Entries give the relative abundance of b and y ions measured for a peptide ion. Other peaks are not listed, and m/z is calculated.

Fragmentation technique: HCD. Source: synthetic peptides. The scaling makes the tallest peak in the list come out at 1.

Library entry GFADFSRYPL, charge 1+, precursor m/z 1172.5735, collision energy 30
[205.10,0.05] <b2>
[229.15,0.17] <y2>
[391.16,0.09] <b4>
[392.22,0.08] <y3>
[538.23,0.07] <b5>
[781.36,0.54] <b7>
[782.42,1.00] <y6>
[897.45,0.06] <y7>
[944.43,0.20] <b8>
[1041.48,0.08] <b9>

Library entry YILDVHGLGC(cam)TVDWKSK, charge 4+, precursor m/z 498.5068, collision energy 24
[274.66,0.04] <y4 2+>
[277.15,0.17] <b2>
[332.18,0.01] <y5 2+>
[381.71,0.04] <y6 2+>
[432.23,0.02] <y7 2+>
[463.23,0.03] <y12 3+>
[496.25,0.19] <y13 3+>
[505.27,0.03] <b4>
[534.60,0.05] <y14 3+>
[540.76,0.03] <y9 2+>
[548.32,0.04] <y4>
[572.29,1.00] <y15 3+>
[597.30,0.02] <y10 2+>
[609.99,0.20] <y16 3+>
[625.81,0.08] <y11 2+>
[663.35,0.21] <y5>
[694.34,0.06] <y12 2+>
[743.88,0.04] <y13 2+>
[762.41,0.05] <y6>
[801.39,0.06] <y14 2+>
[857.93,0.02] <y15 2+>

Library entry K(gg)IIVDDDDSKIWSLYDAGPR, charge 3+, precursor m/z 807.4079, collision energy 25
[356.23,0.23] <b2>
[400.23,0.15] <y4>
[469.31,0.23] <b3>
[515.26,0.05] <y5>
[568.38,0.11] <b4>
[622.31,0.06] <b10 2+>
[678.32,0.12] <y6>
[678.85,0.19] <b11 2+>
[683.41,0.03] <b5>
[696.87,0.09] <y12 2+>
[771.89,0.11] <b12 2+>
[791.40,0.09] <y7>
[811.89,0.05] <y14 2+>
[815.41,0.04] <b13 2+>
[869.41,0.09] <y15 2+>
[871.95,0.04] <b14 2+>
[878.44,0.26] <y8>
[913.46,0.03] <b7>
[926.92,0.21] <y16 2+>
[976.46,0.53] <y17 2+>
[1011.00,0.10] <b16 2+>
[1028.49,0.09] <b8>
[1033.00,1.00] <y18 2+>
[1064.52,0.45] <y9>
[1089.54,0.11] <y19 2+>
[1115.52,0.07] <b9>
[1177.60,0.12] <y10>
[1243.62,0.05] <b10>

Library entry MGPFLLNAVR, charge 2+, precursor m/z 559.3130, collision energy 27
[175.12,0.05] <y1>
[189.07,0.04] <b2>
[274.19,0.03] <y2>
[286.12,0.06] <b3>
[345.22,0.04] <y3>
[433.19,0.04] <b4>
[459.27,0.19] <y4>
[465.28,1.00] <y8 2+>
[493.79,0.18] <y9 2+>
[546.27,0.08] <b5>
[572.35,0.43] <y5>
[659.36,0.03] <b6>
[685.44,0.29] <y6>
[832.50,0.13] <y7>
[929.56,0.07] <y8>
[986.58,0.13] <y9>

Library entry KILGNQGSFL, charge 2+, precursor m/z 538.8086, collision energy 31
[132.10,0.91] <y1>
[242.19,0.13] <b2>
[279.17,1.00] <y2>
[327.70,0.06] <b6 2+>
[355.27,0.32] <b3>
[356.21,0.08] <b7 2+>
[366.20,0.02] <y3>
[399.73,0.10] <b8 2+>
[412.29,0.03] <b4>
[423.22,0.04] <y4>
[526.33,0.06] <b5>
[551.28,0.08] <y5>
[654.39,0.11] <b6>
[711.41,0.17] <b7>
[722.35,0.04] <y7>
[798.45,0.92] <b8>
[835.43,0.07] <y8>
[945.52,0.60] <b9>

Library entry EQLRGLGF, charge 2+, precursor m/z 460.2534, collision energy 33
[166.09,1.00] <y1>
[223.11,0.64] <y2>
[258.11,0.06] <b2>
[527.29,0.03] <b4>
[549.31,0.28] <y5>
[584.32,0.06] <b5>
[662.40,0.65] <y6>
[697.40,0.12] <b6>
[754.42,0.16] <b7>
[790.46,0.07] <y7>

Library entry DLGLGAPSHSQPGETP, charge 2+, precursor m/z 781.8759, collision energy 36
[116.07,0.85] <y1>
[217.12,0.61] <y2>
[229.12,0.59] <b2>
[286.14,1.00] <b3>
[399.22,0.06] <b4>
[403.18,0.02] <y4>
[456.25,0.07] <b5>
[500.24,0.21] <y5>
[527.28,0.10] <b6>
[628.29,0.02] <y6>
[724.36,0.03] <y15 2+>
[848.43,0.07] <b9>
[852.38,0.02] <y8>
[935.46,0.10] <b10>
[939.42,0.01] <y9>
[1036.47,0.09] <y10>
[1063.52,0.18] <b11>
[1164.53,0.05] <y12>
[1217.59,0.01] <b13>
[1346.63,0.04] <b14>

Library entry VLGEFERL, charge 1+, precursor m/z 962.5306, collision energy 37
[213.16,1.00] <b2>
[270.18,0.93] <b3>
[288.20,0.93] <y2>
[399.22,0.64] <b4>
[417.25,0.18] <y3>
[546.29,0.24] <b5>
[564.31,0.75] <y4>
[831.44,0.46] <b7>